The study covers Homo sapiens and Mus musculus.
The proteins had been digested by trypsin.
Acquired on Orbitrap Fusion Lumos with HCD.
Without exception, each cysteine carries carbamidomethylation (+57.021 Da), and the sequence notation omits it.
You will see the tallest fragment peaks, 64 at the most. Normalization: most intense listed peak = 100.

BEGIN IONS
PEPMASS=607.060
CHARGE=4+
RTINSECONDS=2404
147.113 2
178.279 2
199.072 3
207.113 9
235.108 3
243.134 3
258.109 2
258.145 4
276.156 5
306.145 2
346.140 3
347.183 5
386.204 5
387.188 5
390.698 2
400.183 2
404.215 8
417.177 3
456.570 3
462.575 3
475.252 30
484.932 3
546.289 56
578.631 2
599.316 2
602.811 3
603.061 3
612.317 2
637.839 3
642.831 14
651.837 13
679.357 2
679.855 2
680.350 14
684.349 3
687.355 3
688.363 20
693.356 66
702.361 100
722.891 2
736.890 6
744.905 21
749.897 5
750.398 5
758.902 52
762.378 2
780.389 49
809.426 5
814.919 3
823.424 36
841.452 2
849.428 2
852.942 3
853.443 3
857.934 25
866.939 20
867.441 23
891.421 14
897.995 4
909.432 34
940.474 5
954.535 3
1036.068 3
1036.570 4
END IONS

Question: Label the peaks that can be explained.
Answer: y1 (147.11), y2 (276.16), y3 (404.22), y4 (475.25), y5 (546.29), y6 (693.36), y6 2+ (347.18), y7 (780.39), y7 2+ (390.70), y8 (909.43), b11 2+ (651.84), b12 2+ (702.36), b13 2+ (758.90), b14 2+ (823.42), b15 2+ (866.94), b16 2+ (940.47), y2-H2O (258.15), y3-H2O (386.20), y3-NH3 (387.19), y7-H2O (762.38), y8-H2O (891.42), b10-H2O 2+ (599.32), b11-H2O 2+ (642.83), b13-H2O 2+ (749.90), b15-H2O 2+ (857.93), int. SF-CO (207.11), int. SF (235.11), int. EL (243.13), int. QE (258.11), int. SFA (306.15), int. AAQE (400.18), b13-H2O 2+ 13C (750.40), b15 2+ 13C (867.44)

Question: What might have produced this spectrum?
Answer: EERELLRSTTSTIESFAAQEK, probability 99%

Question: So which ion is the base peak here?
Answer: Ion b12 2+ is the peak at m/z 702.361: the first 12 residues (EERELLRSTTST), charge 2+.

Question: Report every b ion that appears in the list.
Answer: b11, b12, b13, b14, b15 and b16.

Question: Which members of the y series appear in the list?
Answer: y1, y2, y3, y4, y5, y6, y7 and y8.

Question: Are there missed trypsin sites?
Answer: Yes; the enzyme missed 2, after R3 and R7.